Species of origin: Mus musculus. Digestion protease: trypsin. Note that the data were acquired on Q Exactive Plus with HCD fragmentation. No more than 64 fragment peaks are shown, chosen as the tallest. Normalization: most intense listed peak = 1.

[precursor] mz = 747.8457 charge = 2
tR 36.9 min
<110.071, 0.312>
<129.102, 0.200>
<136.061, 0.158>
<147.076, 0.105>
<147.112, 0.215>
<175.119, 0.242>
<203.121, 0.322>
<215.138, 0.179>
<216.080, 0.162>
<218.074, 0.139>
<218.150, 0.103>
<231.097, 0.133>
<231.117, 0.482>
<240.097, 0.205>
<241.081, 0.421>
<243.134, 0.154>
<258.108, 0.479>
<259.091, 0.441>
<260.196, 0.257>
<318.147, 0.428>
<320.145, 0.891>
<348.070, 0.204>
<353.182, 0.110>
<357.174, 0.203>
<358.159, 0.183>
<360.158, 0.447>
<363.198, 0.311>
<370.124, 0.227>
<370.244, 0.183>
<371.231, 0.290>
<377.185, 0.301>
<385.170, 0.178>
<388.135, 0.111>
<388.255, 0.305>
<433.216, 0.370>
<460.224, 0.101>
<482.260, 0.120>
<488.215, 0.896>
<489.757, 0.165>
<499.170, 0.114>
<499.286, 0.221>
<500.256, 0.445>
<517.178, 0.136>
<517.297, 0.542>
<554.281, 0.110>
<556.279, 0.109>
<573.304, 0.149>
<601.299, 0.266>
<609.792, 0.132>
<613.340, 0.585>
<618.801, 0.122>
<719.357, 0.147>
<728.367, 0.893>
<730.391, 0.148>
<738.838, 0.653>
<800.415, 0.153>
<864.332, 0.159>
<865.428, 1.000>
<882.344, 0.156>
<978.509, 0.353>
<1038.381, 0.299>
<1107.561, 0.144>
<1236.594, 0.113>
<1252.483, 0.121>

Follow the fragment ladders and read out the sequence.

The precursor appears at m/z 747.8457 with charge 2+; its neutral mass is 1493.677 Da.

y ladder from the C-terminus, baseline water + proton = 19.018:
y1 175.119: +156.101 = R
y3 363.198: +188.079 = a gap that could be G + M, or S + T
y4 500.256: +137.058 = H
y5 613.340: +113.084 = L/I
y6 728.367: +115.027 = D
y7 865.428: +137.061 = H
y8 978.509: +113.081 = L/I
y9 1107.561: +129.052 = E
y10 1236.594: +129.033 = a mass that would fit E
Spacing between the final y ion and MH+: 258.09 = a mass that would fit E + E

b series, N-terminal residue first, counted from a proton (1.007):
b2 259.091: +258.084 = a mass that would fit E + E
b3 388.135: +129.044 = a mass that would fit E
b4 517.178: +129.043 = E
b 882.344: +365.166 = a gap, not read here

Combined: [258.084][129.044]ELHDLH[188.079]R. These steps give only the mass of each gap. L = Leu or Ile.

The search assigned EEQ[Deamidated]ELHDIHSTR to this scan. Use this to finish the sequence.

EE accounts for the 258.084 gap (calc. 258.085).
Q[Deamidated] accounts for the 129.044 gap (calc. 129.043).
ST accounts for the 188.079 gap (calc. 188.080).
Calculated mass 1493.675 Da; observed 1493.677 Da.

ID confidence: 0.99
Peak identities: 110.071 -> imm H, 175.119 -> y1+, 215.138 -> int EL-CO, 231.097 -> a2+, 241.081 -> b2-H2O+, 243.134 -> int EL, 259.091 -> b2+, 363.198 -> y3+, 370.124 -> b3-H2O+, 388.135 -> b3+, 433.216 -> y7++, 489.757 -> y8++, 499.170 -> b4-H2O+, 500.256 -> y4+, 517.178 -> b4+, 554.281 -> y9++, 609.792 -> y10-H2O++, 613.340 -> y5+, 618.801 -> y10++, 728.367 -> y6+, 738.838 -> prec-H2O++, 864.332 -> b7-H2O+, 865.428 -> y7+, 882.344 -> b7+, 978.509 -> y8+, 1107.561 -> y9+, 1236.594 -> y10+